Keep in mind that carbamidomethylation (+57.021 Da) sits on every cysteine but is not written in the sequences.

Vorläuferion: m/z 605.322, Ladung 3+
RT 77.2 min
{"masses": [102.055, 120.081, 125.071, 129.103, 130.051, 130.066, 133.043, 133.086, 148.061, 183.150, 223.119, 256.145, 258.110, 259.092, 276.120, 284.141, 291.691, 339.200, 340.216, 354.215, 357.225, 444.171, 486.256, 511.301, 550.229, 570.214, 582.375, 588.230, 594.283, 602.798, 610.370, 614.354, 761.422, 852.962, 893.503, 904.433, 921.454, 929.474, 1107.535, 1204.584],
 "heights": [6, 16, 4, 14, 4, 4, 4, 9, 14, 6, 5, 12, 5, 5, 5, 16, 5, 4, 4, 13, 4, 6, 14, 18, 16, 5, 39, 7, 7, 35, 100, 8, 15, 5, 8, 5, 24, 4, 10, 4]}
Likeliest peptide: SRIPGVPWCFKPLQE, probability 0.99
Modified residues: only the fixed ones
Theoretical neutral mass: 1812.9345 Da
Taxon: Homo sapiens
Precursor neutral mass: 1812.944 Da
Assigned peaks:
- 102.06: imm(E)
- 120.08: imm(F)
- 130.05: y1-H2O
- 133.04: imm(C(cam))
- 148.06: y1
- 256.15: int(PW-CO)
- 258.11: y2-H2O
- 259.09: y2-NH3
- 276.12: y2
- 284.14: int(PW)
- 354.22: b7++
- 357.23: b3
- 444.17: int(PWC)
- 486.26: y4
- 511.30: b5
- 582.38: a6
- 594.28: y9-NH3++
- 602.80: y9++
- 610.37: b6
- 614.35: y5
- 761.42: y6
- 893.50: b8
- 904.43: y7-NH3
- 921.45: y7
- 1107.54: y8
- 1204.58: y9

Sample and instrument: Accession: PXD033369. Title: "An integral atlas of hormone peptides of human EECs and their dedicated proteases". Species sampled: Homo sapiens. The sample: genotype: wild type. Measurement was carried out with no protease digestion. Measurements were performed with Orbitrap Exploris 480 as the instrument.